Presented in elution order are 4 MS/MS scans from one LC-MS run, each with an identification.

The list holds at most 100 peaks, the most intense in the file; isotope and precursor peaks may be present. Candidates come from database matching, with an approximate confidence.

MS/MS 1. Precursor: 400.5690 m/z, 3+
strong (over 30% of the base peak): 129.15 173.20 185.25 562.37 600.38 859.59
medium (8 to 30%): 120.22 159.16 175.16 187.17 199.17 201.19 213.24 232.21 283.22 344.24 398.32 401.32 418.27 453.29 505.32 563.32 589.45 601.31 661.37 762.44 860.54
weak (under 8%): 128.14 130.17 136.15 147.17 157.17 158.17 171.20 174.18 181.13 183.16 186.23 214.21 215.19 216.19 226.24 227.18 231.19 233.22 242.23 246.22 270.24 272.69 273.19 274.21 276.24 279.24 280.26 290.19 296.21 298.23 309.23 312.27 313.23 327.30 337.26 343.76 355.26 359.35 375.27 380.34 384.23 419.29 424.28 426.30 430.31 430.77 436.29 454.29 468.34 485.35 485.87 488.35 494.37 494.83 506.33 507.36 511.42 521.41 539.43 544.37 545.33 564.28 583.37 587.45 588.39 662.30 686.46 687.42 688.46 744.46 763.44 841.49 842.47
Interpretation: VIKPTVGSWGR (prob. 0.99)
Peak labels:
175.16	y1
232.21	y2
418.27	y3
505.32	y4
562.37	y5
661.37	y6
762.44	y7
859.59	y8
213.24	b2
539.43	b5
185.25	a2
159.16	imm. W
419.29	y3 13C
506.33	y4 13C
563.32	y5 13C
662.30	y6 13C
763.44	y7 13C
860.54	y8 13C

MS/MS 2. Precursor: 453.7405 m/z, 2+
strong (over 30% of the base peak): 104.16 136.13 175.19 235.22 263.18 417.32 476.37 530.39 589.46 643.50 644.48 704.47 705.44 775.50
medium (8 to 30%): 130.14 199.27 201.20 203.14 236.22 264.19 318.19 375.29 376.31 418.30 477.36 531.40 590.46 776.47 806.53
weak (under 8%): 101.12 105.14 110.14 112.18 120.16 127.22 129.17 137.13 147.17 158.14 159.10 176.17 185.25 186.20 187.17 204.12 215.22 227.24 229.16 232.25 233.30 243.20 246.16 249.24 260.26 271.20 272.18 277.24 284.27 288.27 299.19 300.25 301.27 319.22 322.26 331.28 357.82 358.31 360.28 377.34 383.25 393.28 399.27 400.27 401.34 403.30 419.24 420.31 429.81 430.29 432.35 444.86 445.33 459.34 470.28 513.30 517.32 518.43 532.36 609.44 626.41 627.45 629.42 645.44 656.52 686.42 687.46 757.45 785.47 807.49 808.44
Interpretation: MADITSIR (prob. 0.99)
Peak labels:
288.27	y2
375.29	y3
476.37	y4
589.46	y5
704.47	y6
775.50	y7
203.14	b2
318.19	b3
158.14	y1-NH3
271.20	y2-NH3
358.31	y3-NH3
459.34	y4-NH3
686.42	y6-H2O
687.46	y6-NH3
757.45	y7-H2O
403.30	a4
175.19	y1 or a2
477.36	y4 13C
590.46	y5 13C
705.44	y6 13C
776.47	y7 13C

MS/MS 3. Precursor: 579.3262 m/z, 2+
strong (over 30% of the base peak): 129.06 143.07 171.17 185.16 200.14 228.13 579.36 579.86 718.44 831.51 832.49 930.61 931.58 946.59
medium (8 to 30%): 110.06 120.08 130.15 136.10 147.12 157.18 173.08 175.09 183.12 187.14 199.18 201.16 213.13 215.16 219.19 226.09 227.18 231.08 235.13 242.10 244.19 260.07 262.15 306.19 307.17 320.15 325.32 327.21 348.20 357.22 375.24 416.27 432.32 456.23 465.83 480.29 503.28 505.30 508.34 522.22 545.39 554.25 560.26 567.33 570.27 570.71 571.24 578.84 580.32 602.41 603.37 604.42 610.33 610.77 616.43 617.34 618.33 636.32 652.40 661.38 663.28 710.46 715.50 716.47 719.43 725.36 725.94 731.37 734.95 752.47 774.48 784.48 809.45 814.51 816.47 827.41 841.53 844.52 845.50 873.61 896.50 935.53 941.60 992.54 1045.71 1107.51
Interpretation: NLVLTHFSAR (prob. 0.99)
Peak labels:
175.09	y1
480.29	y4
617.34	y5
718.44	y6
831.51	y7
416.27	y7++
930.61	y8
465.83	y8++
228.13	b2
327.21	b3
157.18	y1-H2O
814.51	y7-NH3
661.38	b6-NH3
200.14	a2
570.27	precursor-H2O++
110.06	imm. H
120.08	imm. F
618.33	y5 13C
719.43	y6 13C
832.49	y7 13C

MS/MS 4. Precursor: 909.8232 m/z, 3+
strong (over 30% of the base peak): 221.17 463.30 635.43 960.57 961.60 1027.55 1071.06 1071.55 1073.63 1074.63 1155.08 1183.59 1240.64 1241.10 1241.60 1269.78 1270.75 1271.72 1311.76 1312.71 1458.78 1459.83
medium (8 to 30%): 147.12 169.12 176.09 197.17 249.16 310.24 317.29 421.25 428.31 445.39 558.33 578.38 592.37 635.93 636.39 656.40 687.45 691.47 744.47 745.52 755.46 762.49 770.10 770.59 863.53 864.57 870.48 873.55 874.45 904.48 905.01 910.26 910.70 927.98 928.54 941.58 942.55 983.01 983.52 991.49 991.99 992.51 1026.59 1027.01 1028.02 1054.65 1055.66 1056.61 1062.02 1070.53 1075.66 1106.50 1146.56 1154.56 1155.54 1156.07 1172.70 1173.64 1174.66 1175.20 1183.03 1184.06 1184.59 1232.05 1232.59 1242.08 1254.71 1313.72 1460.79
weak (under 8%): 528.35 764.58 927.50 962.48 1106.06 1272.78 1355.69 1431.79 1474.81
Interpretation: KLDELGVDAIEAGFPVISEGELQAVK (prob. 0.99)
Peak labels:
147.12	y1
317.29	y3
445.39	y4
558.33	y5
687.45	y6
744.47	y7
873.55	y8
960.57	y9
1073.63	y10
1172.70	y11
1269.78	y12
635.43	y12++
755.46	b7
870.48	b8
941.58	b9
1054.65	b10
1183.59	b11
592.37	b11++
1254.71	b12
1311.76	b13
1458.78	b14
927.98	b18++
1241.60	b24++
428.31	y4-NH3
983.52	b19-H2O++
1026.59	a10
656.40	b6 or b13++
745.52	y7 13C
874.45	y8 13C
961.60	y9 13C
1074.63	y10 13C
1173.64	y11 13C
1270.75	y12 13C
1312.71	b13 13C

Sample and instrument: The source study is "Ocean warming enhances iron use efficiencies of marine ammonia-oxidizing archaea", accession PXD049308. Species: Nitrosopumilus maritimus SCM1. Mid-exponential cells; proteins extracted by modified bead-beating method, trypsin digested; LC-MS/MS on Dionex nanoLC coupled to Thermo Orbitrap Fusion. Sample conditions: strain: SCM1; material: whole cells; medium: trace metal clean medium with 1 mM ammonia. Protease for the digest: trypsin. Instrument = Orbitrap Fusion. Fragments were measured at unit resolution, so match them within 0.5 m/z.